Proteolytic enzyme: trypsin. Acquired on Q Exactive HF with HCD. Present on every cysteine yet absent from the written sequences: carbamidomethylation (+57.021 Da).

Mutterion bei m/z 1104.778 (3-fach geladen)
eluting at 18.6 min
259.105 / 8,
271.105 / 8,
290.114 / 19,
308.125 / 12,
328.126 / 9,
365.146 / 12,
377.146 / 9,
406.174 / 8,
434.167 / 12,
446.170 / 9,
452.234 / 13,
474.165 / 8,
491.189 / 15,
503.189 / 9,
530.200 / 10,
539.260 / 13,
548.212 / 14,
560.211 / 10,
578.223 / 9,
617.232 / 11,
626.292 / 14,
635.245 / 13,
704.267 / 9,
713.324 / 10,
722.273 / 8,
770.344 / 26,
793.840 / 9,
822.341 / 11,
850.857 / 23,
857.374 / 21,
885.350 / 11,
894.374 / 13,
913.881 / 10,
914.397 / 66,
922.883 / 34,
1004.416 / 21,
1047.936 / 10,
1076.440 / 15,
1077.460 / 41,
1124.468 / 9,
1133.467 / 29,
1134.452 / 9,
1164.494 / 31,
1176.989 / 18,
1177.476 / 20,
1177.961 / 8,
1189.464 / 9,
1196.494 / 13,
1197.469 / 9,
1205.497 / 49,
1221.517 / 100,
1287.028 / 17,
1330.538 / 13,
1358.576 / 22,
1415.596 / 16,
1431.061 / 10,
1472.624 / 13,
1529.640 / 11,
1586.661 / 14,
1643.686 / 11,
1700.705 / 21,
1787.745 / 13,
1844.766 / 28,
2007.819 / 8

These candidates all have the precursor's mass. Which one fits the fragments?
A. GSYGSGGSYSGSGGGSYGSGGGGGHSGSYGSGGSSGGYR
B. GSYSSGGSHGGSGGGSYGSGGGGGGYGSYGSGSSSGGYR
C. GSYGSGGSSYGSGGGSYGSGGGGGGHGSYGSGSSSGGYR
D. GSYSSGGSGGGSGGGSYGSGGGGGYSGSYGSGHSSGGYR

Answer: C
Per candidate, the matched b and y ions number 27 for A, 12 for B, 35 for C and 7 for D.

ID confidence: almost certain
Fragment annotation: y5 at 539.26 | y6 at 626.29 | y7 at 713.32 | y8 at 770.34 | y9 at 857.37 | y10 at 914.40 | y11 at 1077.46 | y12 at 1164.49 | y13 at 1221.52 | y14 at 1358.58 | y15 at 1415.60 | y16 at 1472.62 | y17 at 1529.64 | y18 at 1586.66 | y18(2+) at 793.84 | y19 at 1643.69 | y19(2+) at 822.34 | y20 at 1700.71 | y20(2+) at 850.86 | y21 at 1787.75 | y21(2+) at 894.37 | y22 at 1844.77 | y22(2+) at 922.88 | y23 at 2007.82 | y23(2+) at 1004.42 | y24(2+) at 1047.94 | y25(2+) at 1076.44 | y27(2+) at 1133.47 | y28(2+) at 1176.99 | y29(2+) at 1205.50 | y30(2+) at 1287.03 | y31(2+) at 1330.54 | b3 at 308.13 | b4 at 365.15 | b35(2+) at 1431.06 | y22-H2O(2+) at 913.88 | y27-H2O(2+) at 1124.47 | y29-H2O(2+) at 1196.49 | b3-H2O at 290.11 | b5-H2O at 434.17 | b6-H2O at 491.19 | b7-H2O at 548.21 | b8-H2O at 635.25 | b9-H2O at 722.27 | GSGG internal at 259.11